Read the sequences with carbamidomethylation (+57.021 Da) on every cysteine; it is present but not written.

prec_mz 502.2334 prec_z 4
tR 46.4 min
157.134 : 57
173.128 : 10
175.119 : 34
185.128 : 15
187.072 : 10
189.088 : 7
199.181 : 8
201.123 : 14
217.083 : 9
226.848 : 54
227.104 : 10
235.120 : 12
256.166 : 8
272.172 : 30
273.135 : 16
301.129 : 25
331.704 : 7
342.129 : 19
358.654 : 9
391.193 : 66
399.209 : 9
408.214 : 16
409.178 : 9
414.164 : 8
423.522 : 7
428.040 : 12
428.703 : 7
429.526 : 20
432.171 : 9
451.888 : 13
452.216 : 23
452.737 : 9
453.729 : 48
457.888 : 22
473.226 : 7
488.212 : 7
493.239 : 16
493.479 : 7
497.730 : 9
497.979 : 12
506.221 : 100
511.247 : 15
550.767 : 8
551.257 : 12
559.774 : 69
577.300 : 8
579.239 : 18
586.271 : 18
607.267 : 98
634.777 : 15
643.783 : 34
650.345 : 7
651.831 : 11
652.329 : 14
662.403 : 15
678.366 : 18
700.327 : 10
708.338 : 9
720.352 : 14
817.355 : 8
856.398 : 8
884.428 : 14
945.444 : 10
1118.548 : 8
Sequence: HYMFHTKPEDLTDSER, secure
Mass error: +2.2 ppm
Share of listed intensity explained: 49%
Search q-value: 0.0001
From protein: S-adenosylmethionine decarboxylase proenzyme (speD, P0A7F7)
Residues: 226-241
Organism: Escherichia coli
Order not shown by the fragments: H1-Y2, P8-E9, S14-E15
Explained peaks: 175.119 -> y1; 189.088 -> int. TD-CO; 217.083 -> int. TD; 227.104 -> int. PE; 273.135 -> a2; 301.129 -> b2; 342.129 -> int. PED; 358.654 -> b5^2; 391.193 -> y3; 409.178 -> b6^2; 414.164 -> b3-H2O; 429.526 -> b10^3; 432.171 -> b3; 473.226 -> b7^2; 488.212 -> y4-H2O; 497.730 -> parent-H2O^4; 497.979 -> parent-NH3^4; 506.221 -> y4; 579.239 -> b4; 586.271 -> b9^2; 607.267 -> y5; 634.777 -> b10-H2O^2; 643.783 -> b10^2; 700.327 -> b11^2; 720.352 -> y6; 817.355 -> b6; 945.444 -> b7

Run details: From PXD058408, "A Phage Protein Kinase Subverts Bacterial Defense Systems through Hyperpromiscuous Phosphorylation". Source species: Escherichia coli. The study asks how the T7 phage kinase (T7K, gene 0.7) counteracts bacterial defences, using phosphoproteomics of E. coli infected with wild-type T7 and kinase mutants, other phages, or carrying defence systems. The design includes uninfected controls, kinase knockout and catalytic-dead T7 mutants, time courses, and three biological replicates per infection state. Experimental condition: material: cells. Protein cleavage by trypsin. Tandem mass spectra were obtained by HCD.